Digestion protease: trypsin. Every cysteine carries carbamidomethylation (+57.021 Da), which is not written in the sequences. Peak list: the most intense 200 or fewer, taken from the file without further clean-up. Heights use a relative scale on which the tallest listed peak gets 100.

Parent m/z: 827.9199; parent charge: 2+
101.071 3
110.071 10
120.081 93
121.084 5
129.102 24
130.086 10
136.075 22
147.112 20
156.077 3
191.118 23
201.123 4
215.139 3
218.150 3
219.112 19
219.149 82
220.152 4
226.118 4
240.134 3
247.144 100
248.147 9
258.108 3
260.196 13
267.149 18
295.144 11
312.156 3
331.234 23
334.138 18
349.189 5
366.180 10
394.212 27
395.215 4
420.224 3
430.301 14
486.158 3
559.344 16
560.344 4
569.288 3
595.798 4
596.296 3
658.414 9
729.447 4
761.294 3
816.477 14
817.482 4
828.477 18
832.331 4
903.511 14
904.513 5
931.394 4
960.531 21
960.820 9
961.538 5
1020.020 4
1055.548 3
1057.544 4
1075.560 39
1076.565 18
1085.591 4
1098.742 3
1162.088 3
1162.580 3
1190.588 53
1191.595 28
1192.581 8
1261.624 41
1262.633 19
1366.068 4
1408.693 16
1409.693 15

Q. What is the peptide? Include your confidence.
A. VFFADN[+0.9840]GSSAVEVALK (confident)

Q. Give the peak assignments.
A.
imm(F) 120.081
imm(F) isotope 121.084
y1-H2O 129.102
y1-NH3 130.086
y1 147.112
int(FA-CO) 191.118
int(FA) 219.112
a2 219.149
a2 isotope 220.152
b2 247.144
b2 isotope 248.147
y2 260.196
int(FF-CO) 267.149
int(FF) 295.144
y3 331.234
int(FAD) 334.138
int(FFA) 366.180
b3 394.212
b3 isotope 395.215
y4 430.301
y5 559.344
y5 isotope 560.344
y12(2+) 595.798
y12(2+) isotope 596.296
y6 658.414
y7 729.447
y8 816.477
y8 isotope 817.482
y9 903.511
y9 isotope 904.513
y10 960.531
y10 isotope 961.538
y11-H2O 1057.544
y11 1075.560
y11 isotope 1076.565
y12 1190.588
y12 isotope 1191.595
y13 1261.624
y13 isotope 1262.633
y14 1408.693
y14 isotope 1409.693

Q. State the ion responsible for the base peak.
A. That's b2 at m/z 247.144, in other words the first 2 residues (VF), charge 1+.

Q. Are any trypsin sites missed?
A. No missed cleavages.